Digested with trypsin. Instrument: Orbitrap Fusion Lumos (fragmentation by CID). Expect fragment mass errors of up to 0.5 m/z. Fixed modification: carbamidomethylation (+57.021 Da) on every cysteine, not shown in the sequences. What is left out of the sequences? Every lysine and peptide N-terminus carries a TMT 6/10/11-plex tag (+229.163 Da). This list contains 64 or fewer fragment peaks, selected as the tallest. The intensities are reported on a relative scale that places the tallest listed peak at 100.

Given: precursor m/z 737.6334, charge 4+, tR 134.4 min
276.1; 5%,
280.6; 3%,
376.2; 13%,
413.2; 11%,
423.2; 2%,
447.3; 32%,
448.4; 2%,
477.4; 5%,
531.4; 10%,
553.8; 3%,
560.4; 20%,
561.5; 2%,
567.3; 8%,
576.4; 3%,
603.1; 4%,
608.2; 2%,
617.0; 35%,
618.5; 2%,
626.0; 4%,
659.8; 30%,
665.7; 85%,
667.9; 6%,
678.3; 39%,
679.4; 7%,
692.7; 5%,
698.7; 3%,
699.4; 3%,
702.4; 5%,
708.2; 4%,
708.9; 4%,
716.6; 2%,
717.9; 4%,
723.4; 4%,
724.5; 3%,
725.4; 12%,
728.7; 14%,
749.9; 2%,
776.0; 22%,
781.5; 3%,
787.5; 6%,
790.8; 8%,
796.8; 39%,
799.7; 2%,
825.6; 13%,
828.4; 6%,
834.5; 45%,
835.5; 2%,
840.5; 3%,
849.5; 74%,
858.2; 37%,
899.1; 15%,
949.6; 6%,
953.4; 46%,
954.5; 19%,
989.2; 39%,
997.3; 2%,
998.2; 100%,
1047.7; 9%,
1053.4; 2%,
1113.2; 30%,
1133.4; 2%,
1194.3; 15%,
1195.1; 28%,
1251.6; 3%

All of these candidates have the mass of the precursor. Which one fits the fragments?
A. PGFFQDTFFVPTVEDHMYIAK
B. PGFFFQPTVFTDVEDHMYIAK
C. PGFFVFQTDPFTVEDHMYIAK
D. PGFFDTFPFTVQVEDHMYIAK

Which one? B, PGFFFQPTVFTDVEDHMYIAK.

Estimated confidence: very strong
Ions assigned:
  376.2 y1
  413.2 b5^2
  447.3 y2
  448.4 y2 iso1
  531.4 b3
  553.8 y7^2
  560.4 y3
  561.5 y3 iso1
  665.7 y15^3
  667.9 y9^2
  678.3 b4
  679.4 b4 iso1
  699.4 b10^2
  723.4 y4
  725.4 y10^2
  749.9 b11^2
  776.0 y11^2
  825.6 b5
  849.5 y12^2
  899.1 y13^2
  949.6 y14^2
  953.4 b6
  954.5 b6 iso1
  989.2 y15-18^2
  998.2 y15^2
  1047.7 b16^2
  1113.2 b17^2
  1194.3 b18^2